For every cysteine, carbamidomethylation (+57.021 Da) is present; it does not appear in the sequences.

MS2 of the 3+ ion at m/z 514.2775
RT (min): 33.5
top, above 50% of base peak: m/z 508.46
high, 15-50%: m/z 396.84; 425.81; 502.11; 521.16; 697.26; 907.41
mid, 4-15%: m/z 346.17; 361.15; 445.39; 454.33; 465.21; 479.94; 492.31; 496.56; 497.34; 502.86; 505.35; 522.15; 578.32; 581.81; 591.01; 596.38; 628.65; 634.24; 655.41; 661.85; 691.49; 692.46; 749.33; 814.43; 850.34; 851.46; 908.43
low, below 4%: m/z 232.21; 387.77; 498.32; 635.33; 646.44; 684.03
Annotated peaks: 232.21: y2 +GR, 361.15: y3 +E, 521.16: y4 +C, 634.24: y5 +I, 749.33: y6 +D, 850.34: y7 +T, 425.81: y7(2+), 465.21: b4, 578.32: b5 +I, 691.49: b6 +L, 396.84: b7(2+) +T, 907.41: b8 +D, 454.33: b8(2+), 591.01: b10(2+) +IC, 655.41: b11(2+) +E, 684.03: b12(2+) +G, 387.77: b7-H2O(2+), 445.39: b8-H2O(2+), 581.81: b10-H2O(2+), 346.17: b6(2+) or b3-H2O, 508.46: precursor-H2O(3+), 522.15: y4 isotope, 635.33: y5 isotope, 692.46: b6 isotope, 851.46: y7 isotope, 908.43: b8 isotope
Proposed peptide: HLLTILTDICEGR (99%)
Modifications: only the fixed ones; Formula: C66H113N19O21S; Precursor error: +1.8 ppm; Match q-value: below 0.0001; Stretches of unproven order: H1-T4

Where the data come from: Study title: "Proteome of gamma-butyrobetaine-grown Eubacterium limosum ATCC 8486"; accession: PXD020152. Organism: Eubacterium limosum. The protein sample was treated with trypsin for digestion. Tandem mass spectra were obtained on Orbitrap Fusion. Fragment m/z values are accurate only to about 0.5.